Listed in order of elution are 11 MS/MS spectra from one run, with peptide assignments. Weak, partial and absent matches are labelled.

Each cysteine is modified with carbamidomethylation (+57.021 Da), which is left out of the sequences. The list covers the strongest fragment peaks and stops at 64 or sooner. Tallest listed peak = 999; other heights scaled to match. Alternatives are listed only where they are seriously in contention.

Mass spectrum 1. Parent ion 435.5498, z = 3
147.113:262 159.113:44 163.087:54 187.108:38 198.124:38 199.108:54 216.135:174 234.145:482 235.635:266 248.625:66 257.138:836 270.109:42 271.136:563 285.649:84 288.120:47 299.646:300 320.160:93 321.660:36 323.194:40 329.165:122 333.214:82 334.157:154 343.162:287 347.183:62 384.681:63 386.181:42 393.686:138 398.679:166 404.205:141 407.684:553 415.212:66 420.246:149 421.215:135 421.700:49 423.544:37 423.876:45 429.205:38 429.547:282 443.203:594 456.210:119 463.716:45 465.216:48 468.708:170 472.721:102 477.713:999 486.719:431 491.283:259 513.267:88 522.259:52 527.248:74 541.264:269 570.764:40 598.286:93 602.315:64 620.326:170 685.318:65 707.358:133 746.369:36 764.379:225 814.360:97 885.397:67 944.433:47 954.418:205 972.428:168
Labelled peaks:
y(1) 147.113
y(2) 234.145
y(3) 333.214
y(4) 420.246
y(5) 491.283
y(6) 620.326
y(7) 707.358
y(8) 764.379
y(10)+++ 320.160
b(2) 347.183
b(3) 404.205
b(4) 541.264
b(4)++ 271.136
b(5) 598.286
b(5)++ 299.646
b(6) 685.318
b(6)++ 343.162
b(7) 814.360
b(7)++ 407.684
b(8) 885.397
b(8)++ 443.203
b(9) 972.428
b(9)++ 486.719
y(2)-H2O 216.135
y(6)-H2O 602.315
y(8)-H2O 746.369
b(6)-H2O++ 334.157
b(7)-H2O++ 398.679
b(9)-H2O 954.418
b(9)-H2O++ 477.713
b(10)-H2O++ 527.248
b(11)-H2O++ 570.764
a(1) 163.087
a(4) 513.267
a(9) 944.433
precursor-H2O+++ 429.547
SV-CO internal 159.113
SV internal 187.108
SEA-H2O internal 270.109
SEA internal 288.120
Candidate: [Carbamyl]-FRGHGSEASVSK - 0.85; alternatively none of these - 0.15
Calculated mass: 1303.6269 Da; Matched intensity: 75%; Cleavages seen: 10 of 11; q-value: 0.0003; Species: Homo sapiens; Residues the ladder does not order: F1-R2

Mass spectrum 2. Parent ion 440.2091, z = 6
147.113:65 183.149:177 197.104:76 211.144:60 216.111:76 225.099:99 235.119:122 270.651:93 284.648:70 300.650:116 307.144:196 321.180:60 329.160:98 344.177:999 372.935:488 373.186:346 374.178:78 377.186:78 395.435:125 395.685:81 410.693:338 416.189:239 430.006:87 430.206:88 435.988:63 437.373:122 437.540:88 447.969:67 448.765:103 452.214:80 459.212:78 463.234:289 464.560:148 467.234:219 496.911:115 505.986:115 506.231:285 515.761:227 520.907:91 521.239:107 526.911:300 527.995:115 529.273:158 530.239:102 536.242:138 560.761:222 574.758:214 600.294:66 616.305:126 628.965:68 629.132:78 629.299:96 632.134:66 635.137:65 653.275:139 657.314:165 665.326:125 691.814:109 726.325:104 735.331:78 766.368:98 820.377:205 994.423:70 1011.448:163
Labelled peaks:
y(1) 147.113
y(2) 307.144
y(4) 463.234
y(5) 600.294
y(5)++ 300.650
y(6) 657.314
y(7) 820.377
y(7)++ 410.693
y(8)++ 467.234
y(9)++ 515.761
y(9)+++ 344.177
y(12)+++ 464.560
y(13)+++ 496.911
b(2) 329.160
b(3) 416.189
b(4) 529.273
b(5) 616.305
b(6)++ 377.186
b(8) 1011.448
b(8)++ 506.231
b(9)++ 574.758
b(11)++ 691.814
b(12)++ 735.331
b(13)+++ 536.242
b(8)-NH3 994.423
b(12)-H2O++ 726.325
precursor-NH3^6 437.373
PL-CO internal 183.149
SH-CO internal 197.104
PL internal 211.144
SH internal 225.099
HP internal 235.119
HPHS internal 459.212
precursor-NH3^6 isotope 437.540
Candidate: [Carbamyl]-RESLSHEEHPHSHPLYGHGVCK - 0.85; alternatively none of these - 0.15
Calculated mass: 2635.2099 Da; Matched intensity: 61%; Cleavages seen: 18 of 21; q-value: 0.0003; Residues the ladder does not order: R1-E2, G19-V20

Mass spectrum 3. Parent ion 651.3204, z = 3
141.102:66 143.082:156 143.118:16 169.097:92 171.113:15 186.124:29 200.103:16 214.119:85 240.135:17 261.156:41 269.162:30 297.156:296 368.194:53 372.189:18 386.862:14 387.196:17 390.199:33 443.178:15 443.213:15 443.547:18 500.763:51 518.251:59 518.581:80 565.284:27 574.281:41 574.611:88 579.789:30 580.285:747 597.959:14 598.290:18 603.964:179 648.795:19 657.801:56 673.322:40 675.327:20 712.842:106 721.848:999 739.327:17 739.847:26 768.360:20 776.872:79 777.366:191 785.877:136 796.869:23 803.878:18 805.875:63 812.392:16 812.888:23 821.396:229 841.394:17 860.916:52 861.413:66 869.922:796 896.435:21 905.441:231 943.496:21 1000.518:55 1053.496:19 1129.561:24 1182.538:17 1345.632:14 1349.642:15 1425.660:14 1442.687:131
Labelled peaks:
y(2) 261.156
y(3) 390.199
y(8) 943.496
y(9) 1000.518
y(9)++ 500.763
y(10) 1129.561
y(10)++ 565.284
y(12) 1345.632
y(12)++ 673.322
y(13) 1442.687
y(13)++ 721.848
y(14)++ 785.877
y(15)++ 821.396
y(16)++ 869.922
y(16)+++ 580.285
y(17)++ 905.441
y(17)+++ 603.964
b(1) 143.082
b(2) 214.119
y(3)-H2O 372.189
y(13)-NH3 1425.660
y(13)-H2O++ 712.842
y(14)-H2O++ 776.872
y(14)-NH3++ 777.366
y(15)-H2O++ 812.392
y(15)-NH3++ 812.888
y(16)-H2O++ 860.916
y(16)-NH3++ 861.413
y(17)-H2O++ 896.435
a(2) 186.124
AP-CO internal 141.102
AP internal 169.097
AQ internal 200.103
APA internal 240.135
PAQ internal 297.156
APAQ internal 368.194
PSEE internal 443.178
Candidate: [Carbamyl]-VAPAQPSEEGPGRKDENK - 0.85; alternatively none of these - 0.15
Calculated mass: 1950.9395 Da; Matched intensity: 87%; Cleavages seen: 11 of 17; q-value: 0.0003; Species: Homo sapiens; Residues the ladder does not order: S7-E8, P11-D15, N17-K18

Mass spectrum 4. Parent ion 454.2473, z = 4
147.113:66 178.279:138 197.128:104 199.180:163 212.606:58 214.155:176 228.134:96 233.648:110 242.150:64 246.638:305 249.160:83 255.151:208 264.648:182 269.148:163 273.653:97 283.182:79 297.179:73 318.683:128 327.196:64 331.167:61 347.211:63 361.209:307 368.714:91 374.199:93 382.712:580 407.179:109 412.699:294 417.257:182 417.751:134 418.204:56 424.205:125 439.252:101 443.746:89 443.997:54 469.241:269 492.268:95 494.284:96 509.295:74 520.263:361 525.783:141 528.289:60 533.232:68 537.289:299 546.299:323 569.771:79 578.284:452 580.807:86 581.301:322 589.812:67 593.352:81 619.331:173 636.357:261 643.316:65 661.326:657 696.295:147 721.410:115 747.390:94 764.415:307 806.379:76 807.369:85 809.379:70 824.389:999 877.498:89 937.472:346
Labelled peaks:
y(1) 147.113
y(3) 417.257
y(4) 546.299
y(4)++ 273.653
y(5) 661.326
y(5)++ 331.167
y(6) 824.389
y(6)++ 412.699
y(7) 937.472
y(7)++ 469.241
y(8)++ 525.783
y(9)++ 589.812
b(3) 424.205
b(3)++ 212.606
b(4) 537.289
b(4)++ 269.148
b(5) 636.357
b(5)++ 318.683
b(6) 764.415
b(6)++ 382.712
b(7) 877.498
b(7)++ 439.252
y(4)-H2O 528.289
y(4)-H2O++ 264.648
y(5)-H2O 643.316
y(6)-H2O 806.379
y(6)-NH3 807.369
y(9)-H2O++ 580.807
y(9)-NH3++ 581.301
b(3)-NH3 407.179
b(4)-NH3 520.263
b(5)-NH3 619.331
b(6)-NH3 747.390
b(6)-NH3++ 374.199
a(4) 509.295
QI-CO internal 214.155
VQ internal 228.134
QI internal 242.150
Candidate: [Carbamyl]-HRSIVQIIYDENRK - 0.75; alternatively [Carbamyl]-HRSLVQIIYDENRK - 0.10; alternatively none of these - 0.15
I/L variants: identical fragment masses.

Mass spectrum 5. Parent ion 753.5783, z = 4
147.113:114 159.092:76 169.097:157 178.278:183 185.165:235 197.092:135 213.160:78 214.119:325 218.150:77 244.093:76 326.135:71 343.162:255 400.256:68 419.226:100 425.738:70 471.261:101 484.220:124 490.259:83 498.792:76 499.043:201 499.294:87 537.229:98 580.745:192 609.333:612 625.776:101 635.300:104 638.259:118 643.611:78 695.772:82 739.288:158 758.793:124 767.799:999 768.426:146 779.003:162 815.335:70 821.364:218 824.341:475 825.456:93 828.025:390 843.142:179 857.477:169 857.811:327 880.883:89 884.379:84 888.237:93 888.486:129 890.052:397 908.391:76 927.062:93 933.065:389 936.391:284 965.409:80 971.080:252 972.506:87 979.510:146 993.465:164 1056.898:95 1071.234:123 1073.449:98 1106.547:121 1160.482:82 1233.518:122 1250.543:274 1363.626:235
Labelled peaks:
y(1) 147.113
y(2) 218.150
y(4) 419.226
y(6) 635.300
y(8) 821.364
y(9) 936.391
y(10) 1073.449
y(10)++ 537.229
y(11) 1160.482
y(11)++ 580.745
y(12)++ 638.259
y(13)++ 695.772
y(14)++ 739.288
y(15)++ 767.799
y(16)++ 824.341
y(17)++ 880.883
y(22)+++ 779.003
y(23)+++ 828.025
y(24)+++ 890.052
y(25)+++ 933.065
y(26)+++ 971.080
b(2) 214.119
b(3) 343.162
b(10) 1250.543
b(10)++ 625.776
b(11) 1363.626
y(15)-H2O++ 758.793
y(16)-H2O++ 815.335
b(2)-NH3 197.092
b(3)-NH3 326.135
b(10)-NH3 1233.518
NE internal 244.093
W immonium 159.092
Candidate: VNEWFSRSDELLGSDDSHDGESESNAK at M+1 - 0.99
Calculated mass: 3009.2860 Da; Matched intensity: 61%; Cleavages seen: 19 of 26; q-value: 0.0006; Species: Homo sapiens; Residues the ladder does not order: S6-E10, G20-E21, S22-E23, S24-N25

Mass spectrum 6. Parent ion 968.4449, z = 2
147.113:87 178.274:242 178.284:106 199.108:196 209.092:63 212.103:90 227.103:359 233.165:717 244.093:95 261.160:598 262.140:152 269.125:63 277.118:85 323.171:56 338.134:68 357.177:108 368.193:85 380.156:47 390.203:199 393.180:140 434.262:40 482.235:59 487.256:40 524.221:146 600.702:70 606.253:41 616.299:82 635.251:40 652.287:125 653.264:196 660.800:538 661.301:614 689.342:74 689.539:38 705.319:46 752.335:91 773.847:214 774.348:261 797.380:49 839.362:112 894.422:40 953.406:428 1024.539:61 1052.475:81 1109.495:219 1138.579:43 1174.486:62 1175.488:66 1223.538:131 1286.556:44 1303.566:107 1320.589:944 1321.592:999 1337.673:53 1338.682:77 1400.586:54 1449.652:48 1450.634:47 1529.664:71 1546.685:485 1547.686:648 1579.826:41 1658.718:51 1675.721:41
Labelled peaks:
y(1) 147.113
y(2) 262.140
y(3) 393.180
y(4) 524.221
y(5) 653.264
y(6) 752.335
y(7) 839.362
y(8) 953.406
y(9) 1052.475
y(10) 1109.495
y(11) 1223.538
y(12) 1320.589
y(12)++ 660.800
y(14) 1546.685
y(14)++ 773.847
y(15) 1675.721
b(2) 261.160
b(3) 390.203
b(4) 487.256
b(5) 616.299
y(5)-H2O 635.251
y(12)-NH3 1303.566
y(12)-NH3++ 652.287
y(14)-NH3 1529.664
y(15)-NH3 1658.718
a(2) 233.165
EP-CO internal 199.108
EP-H2O internal 209.092
PN internal 212.103
EP internal 227.103
PNG internal 269.125
FE internal 277.118
PNGV internal 368.193
PNGVN internal 482.235
y(12)++ isotope 661.301
y(14)++ isotope 774.348
y(12) isotope 1321.592
y(14) isotope 1547.686
Candidate: LFEPEPNGVNSVEMMDK - 0.99
Calculated mass: 1934.8754 Da; Matched intensity: 85%; Cleavages seen: 15 of 16; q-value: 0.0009; Species: Homo sapiens; Residues the ladder does not order: L1-F2

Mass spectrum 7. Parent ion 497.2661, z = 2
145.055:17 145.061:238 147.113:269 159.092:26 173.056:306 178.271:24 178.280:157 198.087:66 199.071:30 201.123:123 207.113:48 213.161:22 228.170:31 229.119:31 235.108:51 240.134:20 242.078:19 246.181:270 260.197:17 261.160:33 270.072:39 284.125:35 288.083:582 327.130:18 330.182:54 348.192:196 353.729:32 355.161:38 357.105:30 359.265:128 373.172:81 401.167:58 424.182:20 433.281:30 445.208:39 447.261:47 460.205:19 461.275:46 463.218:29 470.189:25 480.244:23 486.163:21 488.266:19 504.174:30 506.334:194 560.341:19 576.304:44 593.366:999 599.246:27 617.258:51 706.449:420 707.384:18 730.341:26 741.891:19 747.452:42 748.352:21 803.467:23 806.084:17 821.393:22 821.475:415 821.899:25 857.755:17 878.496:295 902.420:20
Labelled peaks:
y(1) 147.113
y(2) 246.181
y(3) 359.265
y(4) 506.334
y(5) 593.366
y(6) 706.449
y(6)++ 353.729
y(7) 821.475
y(8) 878.496
b(2) 173.056
b(3) 288.083
b(4) 401.167
b(7) 748.352
y(2)-H2O 228.170
y(7)-H2O 803.467
b(3)-H2O 270.072
b(5)-H2O 470.189
b(6)-H2O 617.258
b(7)-H2O 730.341
a(2) 145.061
a(4) 373.172
precursor-H2O++ 488.266
LS internal 201.123
SF-CO internal 207.113
LV internal 213.161
DL internal 229.119
SF internal 235.108
FL internal 261.160
LSF-H2O internal 330.182
LSF internal 348.192
SFLV internal 447.261
LSFL internal 461.275
DLSF internal 463.218
Candidate: N[Deamidated]GDLSFLVK - 0.99
Calculated mass: 992.5179 Da; Matched intensity: 85%; Cleavages seen: 8 of 8; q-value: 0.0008; Species: Homo sapiens; Residues the ladder does not order: none

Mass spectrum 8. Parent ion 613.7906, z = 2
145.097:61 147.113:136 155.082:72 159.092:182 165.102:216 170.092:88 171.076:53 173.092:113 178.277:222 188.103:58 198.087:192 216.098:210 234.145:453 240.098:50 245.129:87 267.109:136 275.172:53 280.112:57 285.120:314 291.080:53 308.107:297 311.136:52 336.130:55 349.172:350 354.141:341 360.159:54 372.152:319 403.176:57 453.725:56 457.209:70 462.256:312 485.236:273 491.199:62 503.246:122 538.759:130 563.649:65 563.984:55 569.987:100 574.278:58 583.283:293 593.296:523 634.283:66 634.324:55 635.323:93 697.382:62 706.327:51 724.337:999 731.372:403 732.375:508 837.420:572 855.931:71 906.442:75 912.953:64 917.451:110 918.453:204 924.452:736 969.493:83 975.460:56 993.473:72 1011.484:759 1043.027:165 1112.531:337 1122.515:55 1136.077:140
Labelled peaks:
y(1) 147.113
y(2) 234.145
y(3) 349.172
y(4) 462.256
y(5) 593.296
y(6) 724.337
y(7) 837.420
y(8) 924.452
y(9) 1011.484
y(10) 1112.531
b(2) 216.098
b(5) 503.246
b(6) 634.283
y(6)-H2O 706.327
y(8)-H2O 906.442
y(8)-H2O++ 453.725
y(9)-H2O 993.473
b(2)-H2O 198.087
b(3)-H2O 285.120
b(4)-H2O 372.152
b(5)-H2O 485.236
a(2) 188.103
LM internal 245.129
MLD internal 360.159
MMLD internal 491.199
Candidate: [Carbamyl]-ATSSLMMLDSK - 0.90
Calculated mass: 1225.5683 Da; Matched intensity: 59%; Cleavages seen: 10 of 10; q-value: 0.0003; Species: Homo sapiens; Residues the ladder does not order: none

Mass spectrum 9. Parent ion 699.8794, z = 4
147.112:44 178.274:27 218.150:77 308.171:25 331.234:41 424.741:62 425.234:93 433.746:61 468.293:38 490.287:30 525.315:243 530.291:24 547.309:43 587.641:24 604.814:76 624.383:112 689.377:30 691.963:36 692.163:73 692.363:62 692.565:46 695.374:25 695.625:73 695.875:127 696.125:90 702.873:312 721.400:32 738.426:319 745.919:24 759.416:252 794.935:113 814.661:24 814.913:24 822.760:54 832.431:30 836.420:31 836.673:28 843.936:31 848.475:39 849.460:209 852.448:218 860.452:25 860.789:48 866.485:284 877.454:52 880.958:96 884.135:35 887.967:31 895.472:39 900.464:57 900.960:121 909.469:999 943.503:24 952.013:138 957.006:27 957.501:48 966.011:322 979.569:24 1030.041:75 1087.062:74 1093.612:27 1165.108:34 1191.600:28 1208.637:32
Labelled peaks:
y(1) 147.112
y(2) 218.150
y(3) 331.234
y(4) 468.293
y(5) 525.315
y(6) 624.383
y(7) 738.426
y(8) 866.485
y(8)++ 433.746
y(9) 979.569
y(9)++ 490.287
y(11) 1093.612
y(11)++ 547.309
b(10)++ 604.814
b(12)++ 702.873
b(13)++ 759.416
b(14)++ 794.935
b(14)+++ 530.291
b(15)++ 852.448
b(16)++ 880.958
b(16)+++ 587.641
b(17)++ 909.469
b(18)++ 966.011
b(19)++ 1030.041
b(20)++ 1087.062
b(22)++ 1165.108
b(23)+++ 822.760
b(24)+++ 860.452
b(25)+++ 884.135
y(7)-NH3 721.400
y(8)-NH3 849.460
y(8)-NH3++ 425.234
b(10)-NH3 1191.600
b(15)-NH3++ 843.936
b(17)-H2O++ 900.464
b(17)-NH3++ 900.960
b(18)-H2O++ 957.006
b(18)-NH3++ 957.501
precursor-H2O++++ 695.374
precursor-NH3++++ 695.625
GHI internal 308.171
precursor-NH3++++ isotope 695.875
precursor-NH3++++ 2nd isotope 696.125
b(24)+++ isotope 860.789
Candidate: [Carbamyl]-VSEYARRFGVPVIADGGIQNVGHIAK - 0.75; alternatively none of these - 0.25

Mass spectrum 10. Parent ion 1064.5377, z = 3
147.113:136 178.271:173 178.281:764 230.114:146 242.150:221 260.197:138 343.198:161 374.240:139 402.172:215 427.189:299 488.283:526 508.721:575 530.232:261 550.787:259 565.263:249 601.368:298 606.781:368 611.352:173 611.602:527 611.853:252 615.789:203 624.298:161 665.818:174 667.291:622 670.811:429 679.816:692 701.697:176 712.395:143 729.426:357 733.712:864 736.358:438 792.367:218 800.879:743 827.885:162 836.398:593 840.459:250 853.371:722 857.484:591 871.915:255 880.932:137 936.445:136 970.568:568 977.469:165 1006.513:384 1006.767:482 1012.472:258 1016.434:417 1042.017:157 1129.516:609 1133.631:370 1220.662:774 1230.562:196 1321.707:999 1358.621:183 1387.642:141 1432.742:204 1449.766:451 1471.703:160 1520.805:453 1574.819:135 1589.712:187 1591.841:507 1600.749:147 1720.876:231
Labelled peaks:
y(1) 147.113
y(2) 260.197
y(3) 374.240
y(4) 488.283
y(5) 601.368
y(6) 729.426
y(7) 857.484
y(8) 970.568
y(9) 1133.631
y(10) 1220.662
y(11) 1321.707
y(12) 1449.766
y(13) 1520.805
y(14) 1591.841
y(15) 1720.876
b(3) 402.172
b(4) 530.232
b(5) 667.291
b(6) 853.371
b(6)++ 427.189
b(7) 1016.434
b(7)++ 508.721
b(8) 1129.516
b(8)++ 565.263
b(9) 1230.562
b(9)++ 615.789
b(10) 1358.621
b(10)++ 679.816
b(11) 1471.703
b(11)++ 736.358
b(12) 1600.749
b(12)++ 800.879
b(13)++ 836.398
b(14)++ 871.915
y(6)-NH3 712.395
y(7)-NH3 840.459
y(12)-NH3 1432.742
y(14)-NH3 1574.819
b(9)-H2O++ 606.781
b(10)-H2O++ 670.811
b(12)-NH3++ 792.367
b(13)-NH3++ 827.885
b(16)-H2O++ 977.469
TQ internal 230.114
QL internal 242.150
ITQ internal 343.198
Candidate: [Carbamyl]-SRDQHWYITQLEAAQTSYIQQINNLK - 0.85; alternatively none of these - 0.15
Calculated mass: 3190.5796 Da; Matched intensity: 76%; Cleavages seen: 23 of 25; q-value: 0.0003; Species: Homo sapiens; Residues the ladder does not order: S1-D3

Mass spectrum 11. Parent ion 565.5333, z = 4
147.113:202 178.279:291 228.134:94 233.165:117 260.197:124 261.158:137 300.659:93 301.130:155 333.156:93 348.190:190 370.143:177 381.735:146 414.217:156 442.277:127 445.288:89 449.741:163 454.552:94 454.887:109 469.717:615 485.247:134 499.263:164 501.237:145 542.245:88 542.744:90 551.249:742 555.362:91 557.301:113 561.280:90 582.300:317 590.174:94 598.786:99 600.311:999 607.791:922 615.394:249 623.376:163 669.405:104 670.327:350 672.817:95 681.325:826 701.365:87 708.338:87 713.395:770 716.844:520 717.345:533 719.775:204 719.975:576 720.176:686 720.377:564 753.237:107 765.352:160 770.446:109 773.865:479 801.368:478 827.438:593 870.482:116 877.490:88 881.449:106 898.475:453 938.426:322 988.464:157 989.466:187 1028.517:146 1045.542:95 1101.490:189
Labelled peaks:
y(1) 147.113
y(2) 261.158
y(3) 348.190
y(4) 485.247
y(6) 670.327
y(7) 801.368
y(8) 938.426
y(8)++ 469.717
y(9) 1101.490
y(9)++ 551.249
y(10)++ 607.791
y(11)++ 681.325
y(11)+++ 454.552
y(12)++ 716.844
y(13)++ 773.865
b(4) 499.263
b(5) 600.311
b(5)++ 300.659
b(6) 713.395
b(7) 827.438
b(8) 898.475
b(8)++ 449.741
b(9) 1045.542
y(9)-H2O++ 542.245
y(10)-H2O++ 598.786
y(11)-NH3++ 672.817
y(12)-NH3++ 708.338
y(13)-NH3++ 765.352
b(5)-H2O 582.300
b(8)-NH3 881.449
b(9)-NH3 1028.517
a(8) 870.482
precursor-NH3++++ 561.280
LN internal 228.134
YH internal 301.130
NAF internal 333.156
LYH internal 414.217
LRAT internal 442.277
y(11)+++ isotope 454.887
y(9)-H2O++ isotope 542.744
y(12)++ isotope 717.345
Candidate: [Carbamyl]-DLRATLNAFLYHMGQHSNK - 0.45; alternatively none of these - 0.55

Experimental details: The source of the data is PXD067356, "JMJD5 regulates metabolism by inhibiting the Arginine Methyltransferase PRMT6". The study covers Homo sapiens and Mus musculus. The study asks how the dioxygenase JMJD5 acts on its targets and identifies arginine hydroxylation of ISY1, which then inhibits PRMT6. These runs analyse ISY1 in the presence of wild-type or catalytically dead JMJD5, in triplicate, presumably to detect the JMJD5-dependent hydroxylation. Conditions of this sample: genotype: JMJD5 wild type. The proteins were cleaved with trypsin. The instrument was Orbitrap Fusion Lumos, and the fragmentation method was HCD.